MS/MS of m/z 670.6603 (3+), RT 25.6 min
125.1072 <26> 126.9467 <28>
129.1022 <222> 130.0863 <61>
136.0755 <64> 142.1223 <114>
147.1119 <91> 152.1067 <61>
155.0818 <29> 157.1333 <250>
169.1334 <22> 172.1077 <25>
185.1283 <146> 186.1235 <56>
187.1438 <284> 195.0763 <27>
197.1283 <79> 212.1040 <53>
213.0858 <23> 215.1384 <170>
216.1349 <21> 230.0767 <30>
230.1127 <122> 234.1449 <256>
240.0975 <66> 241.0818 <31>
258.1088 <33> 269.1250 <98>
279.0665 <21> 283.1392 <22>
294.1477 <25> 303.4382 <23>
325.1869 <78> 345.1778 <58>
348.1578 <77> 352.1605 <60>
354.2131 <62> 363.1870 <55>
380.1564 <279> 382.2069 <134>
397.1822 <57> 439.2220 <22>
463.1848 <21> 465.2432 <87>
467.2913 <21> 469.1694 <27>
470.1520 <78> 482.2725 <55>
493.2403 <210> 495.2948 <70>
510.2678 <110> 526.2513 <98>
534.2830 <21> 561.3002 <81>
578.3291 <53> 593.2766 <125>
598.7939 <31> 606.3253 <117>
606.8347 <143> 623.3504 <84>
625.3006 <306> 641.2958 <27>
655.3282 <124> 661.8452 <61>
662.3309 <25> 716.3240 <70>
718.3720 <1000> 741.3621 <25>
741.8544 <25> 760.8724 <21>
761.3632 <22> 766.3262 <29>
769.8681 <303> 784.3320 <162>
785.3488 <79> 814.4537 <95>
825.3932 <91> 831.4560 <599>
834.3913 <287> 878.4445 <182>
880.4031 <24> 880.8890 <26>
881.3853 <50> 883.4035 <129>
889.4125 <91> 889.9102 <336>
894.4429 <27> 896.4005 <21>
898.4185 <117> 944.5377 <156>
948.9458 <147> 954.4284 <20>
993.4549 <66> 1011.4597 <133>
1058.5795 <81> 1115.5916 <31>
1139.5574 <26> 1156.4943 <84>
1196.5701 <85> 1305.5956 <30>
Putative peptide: LTQEGGDLGKQVEEYESK
Probability correct: 0.99
Chemical formula: C85H136N22O34; Share of listed intensity explained: 38%; Bond coverage: 15 of 17; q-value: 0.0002; From protein: Myosin heavy chain, striated muscle (AWC38_SpisGene5058, A0A2B4SM05); Location: 1267-1284; Species: Stylophora pistillata; Neutral mass: 2008.959 Da; Order not fixed by the main ion series: G6-D7
Explained peaks: {"y1-H2O": 129.1022, "y1-NH3": 130.0863, "immonium Y": 136.0755, "y1": 147.1119, "a2": 187.1438, "b2-H2O": 197.1283, "b2": 215.1384, "y2-H2O": 216.1349, "int. GGD": 230.0767, "y2": 234.1449, "b3-H2O": 325.1869, "y3-H2O": 345.1778, "y3": 363.1870, "y4": 526.2513, "y10++": 598.7939, "y11++": 655.3282, "y13++": 741.3621, "y14-H2O++": 760.8724, "y14-NH3++": 761.3632, "y6-H2O": 766.3262, "y14++": 769.8681, "y6": 784.3320, "y15-H2O++": 825.3932, "y15++": 834.3913, "b16-NH3++": 880.4031, "y7": 883.4035, "y16-H2O++": 889.4125, "y16-NH3++": 889.9102, "y16++": 898.4185, "y17++": 948.9458, "y8-H2O": 993.4549, "y8": 1011.4597, "y9": 1139.5574, "y10": 1196.5701}
Likely also present: AGPGNIIPSSTGAAK (2+), giving b4 283.1392, b5 397.1822, b6 510.2678, b7 623.3504, y8 718.3720, y9 831.4560, y10 944.5377, y11 1058.5795

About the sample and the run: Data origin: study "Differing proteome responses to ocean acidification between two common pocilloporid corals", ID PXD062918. The material is from Stylophora pistillata. The study asks how two pocilloporid corals, Stylophora pistillata and Pocillopora damicornis, adjust their proteomes to ocean acidification. Colonies were kept for about two months in seawater at control (~480 ppm), moderate (~940 ppm) or high (~2800 ppm) pCO2, and whole-body tissue was analysed by label-free quantitative proteomics with three or more replicates per species and treatment. Sample conditions: material: whole body tissue; treatment: seawater pCO2 ~940 ppm; time: 62 days; medium: seawater at 28 C; method: Q Exactive HF, label-free. The peptides result from digestion with trypsin. Peptides were fragmented with HCD.